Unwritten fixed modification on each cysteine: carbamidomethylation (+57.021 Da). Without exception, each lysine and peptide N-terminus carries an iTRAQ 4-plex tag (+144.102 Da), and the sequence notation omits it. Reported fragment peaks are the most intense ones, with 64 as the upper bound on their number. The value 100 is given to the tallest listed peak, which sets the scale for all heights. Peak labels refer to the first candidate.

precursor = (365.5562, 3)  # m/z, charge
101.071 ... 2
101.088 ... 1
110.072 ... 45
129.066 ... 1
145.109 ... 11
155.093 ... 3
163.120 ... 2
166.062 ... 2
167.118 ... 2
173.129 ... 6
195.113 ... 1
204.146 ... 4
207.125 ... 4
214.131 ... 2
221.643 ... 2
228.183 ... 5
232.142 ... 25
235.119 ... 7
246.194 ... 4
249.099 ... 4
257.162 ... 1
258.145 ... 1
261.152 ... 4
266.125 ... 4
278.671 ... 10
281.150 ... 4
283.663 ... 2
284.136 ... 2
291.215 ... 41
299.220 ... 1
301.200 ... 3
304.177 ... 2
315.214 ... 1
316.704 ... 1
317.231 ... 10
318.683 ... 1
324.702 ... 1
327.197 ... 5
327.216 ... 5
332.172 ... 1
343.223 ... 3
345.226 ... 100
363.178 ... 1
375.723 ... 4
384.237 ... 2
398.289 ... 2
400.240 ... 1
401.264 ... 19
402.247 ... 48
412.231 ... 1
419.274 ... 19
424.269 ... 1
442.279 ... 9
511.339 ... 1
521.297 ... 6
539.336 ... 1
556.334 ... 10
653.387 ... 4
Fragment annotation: {"291.215": "y1 +K", "419.274": "y2 +Q", "556.334": "y3 +H", "278.671": "y3^2+", "653.387": "y4 +P", "327.197": "y4^2+", "375.723": "y5^2+ +P", "232.142": "b1 +S", "345.226": "b2 +L", "442.279": "b3 +P", "539.336": "b4 +P", "401.264": "y2-18", "402.247": "y2-17", "318.683": "y4-17^2+", "327.216": "b2-18", "424.269": "b3-18", "204.146": "a1", "317.231": "a2", "511.339": "a4", "167.118": "PP-28 internal", "195.113": "PP internal", "207.125": "PH-28 internal", "235.119": "PH internal", "266.125": "HQ internal", "332.172": "PPH internal", "363.178": "PHQ internal", "101.071": "Imm-Q", "110.072": "Imm-H", "145.109": "intact tag"}
ID: SLPPHQK
Certainty: almost certain
Precursor error: -1.8 ppm
Explained intensity: 85%
Bond coverage: 6 of 6
Protein match: Dihydrolipoyllysine-residue acetyltransferase component of pyruvate dehydrogenase complex, mitochondrial (Dlat, Q8BMF4)
Measured neutral mass: 1093.647 Da
Termini: one end was not made by the enzyme
Order not shown by the fragments: none

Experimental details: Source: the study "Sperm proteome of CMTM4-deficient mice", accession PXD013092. The material is from Mus musculus. The sample: material: sperm; itraq mix: Cmtm4 knockout and wild type. The proteins underwent trypsin digestion. Acquisition was done on Q Exactive.